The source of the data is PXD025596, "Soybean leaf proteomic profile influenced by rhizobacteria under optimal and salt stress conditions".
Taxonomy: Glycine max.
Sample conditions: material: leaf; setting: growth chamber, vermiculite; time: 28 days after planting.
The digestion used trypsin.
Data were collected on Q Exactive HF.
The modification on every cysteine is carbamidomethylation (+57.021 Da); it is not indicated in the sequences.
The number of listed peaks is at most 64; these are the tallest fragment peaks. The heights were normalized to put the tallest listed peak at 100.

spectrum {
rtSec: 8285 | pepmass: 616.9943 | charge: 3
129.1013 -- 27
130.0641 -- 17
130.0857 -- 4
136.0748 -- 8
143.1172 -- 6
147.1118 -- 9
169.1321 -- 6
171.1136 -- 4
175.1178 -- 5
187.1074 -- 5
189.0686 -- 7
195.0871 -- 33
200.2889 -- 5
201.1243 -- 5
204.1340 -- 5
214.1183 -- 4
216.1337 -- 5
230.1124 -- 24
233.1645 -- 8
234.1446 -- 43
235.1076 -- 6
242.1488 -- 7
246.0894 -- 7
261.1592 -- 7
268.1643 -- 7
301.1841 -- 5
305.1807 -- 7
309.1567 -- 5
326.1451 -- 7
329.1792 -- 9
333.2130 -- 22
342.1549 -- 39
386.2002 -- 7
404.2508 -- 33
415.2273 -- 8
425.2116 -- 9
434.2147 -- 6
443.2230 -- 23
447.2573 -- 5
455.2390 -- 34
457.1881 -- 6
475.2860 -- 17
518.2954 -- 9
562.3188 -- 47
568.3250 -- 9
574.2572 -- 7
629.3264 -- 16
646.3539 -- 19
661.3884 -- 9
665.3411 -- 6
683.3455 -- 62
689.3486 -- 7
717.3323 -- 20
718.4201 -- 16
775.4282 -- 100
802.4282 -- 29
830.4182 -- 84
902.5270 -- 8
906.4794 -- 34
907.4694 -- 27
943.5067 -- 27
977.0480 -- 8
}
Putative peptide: GHFLLDFLMGGVSAAVSK (possible, 50%); or GHFLIDFLMGGVSAAVSK (possible, 50%)
Peak assignments, assuming the first:
- y9, 775.4282
- b7, 830.4182
- b6, 683.3455
- y6, 562.3188
- y2, 234.1446
- b3, 342.1549
- y10, 906.4794
- b4, 455.2390
- y4, 404.2508
- b2, 195.0871
- a7, 802.4282
- b8, 943.5067
- y1-H2O, 129.1013
- SAA internal, 230.1124
- y3, 333.2130
- y5, 475.2860
- VSAA internal, 329.1792
- y7, 661.3884
- b5, 568.3250
- y1, 147.1118
- FL-CO internal, 233.1645
- y14-NH3 2+, 689.3486
- AAV internal, 242.1488
- MG internal, 189.0686
- MGG internal, 246.0894
- FL internal, 261.1592
- AV-CO internal, 143.1172
- b6-H2O, 665.3411
- VS internal, 187.1074
- y2-H2O, 216.1337
- GGV internal, 214.1183
- AV internal, 171.1136
- y1-NH3, 130.0857